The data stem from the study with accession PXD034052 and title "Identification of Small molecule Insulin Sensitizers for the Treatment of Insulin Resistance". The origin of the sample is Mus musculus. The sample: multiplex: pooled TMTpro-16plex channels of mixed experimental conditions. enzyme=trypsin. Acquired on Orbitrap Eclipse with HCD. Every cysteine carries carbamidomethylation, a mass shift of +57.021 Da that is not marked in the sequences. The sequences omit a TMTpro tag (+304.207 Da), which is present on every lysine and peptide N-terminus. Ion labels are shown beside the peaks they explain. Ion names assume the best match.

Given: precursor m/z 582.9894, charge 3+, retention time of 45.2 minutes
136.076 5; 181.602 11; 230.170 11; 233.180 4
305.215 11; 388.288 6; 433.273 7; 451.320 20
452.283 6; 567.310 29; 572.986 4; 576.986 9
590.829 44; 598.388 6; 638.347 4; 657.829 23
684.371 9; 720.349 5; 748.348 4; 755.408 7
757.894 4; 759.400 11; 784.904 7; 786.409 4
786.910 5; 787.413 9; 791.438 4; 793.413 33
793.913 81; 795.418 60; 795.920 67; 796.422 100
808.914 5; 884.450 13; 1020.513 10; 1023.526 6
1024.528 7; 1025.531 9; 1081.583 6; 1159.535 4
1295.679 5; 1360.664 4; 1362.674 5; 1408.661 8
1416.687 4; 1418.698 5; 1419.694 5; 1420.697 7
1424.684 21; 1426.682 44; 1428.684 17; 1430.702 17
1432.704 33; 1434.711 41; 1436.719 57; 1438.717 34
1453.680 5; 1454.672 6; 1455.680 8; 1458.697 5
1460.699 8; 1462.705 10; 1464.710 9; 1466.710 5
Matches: unassigned
Observed mass: 1745.946 Da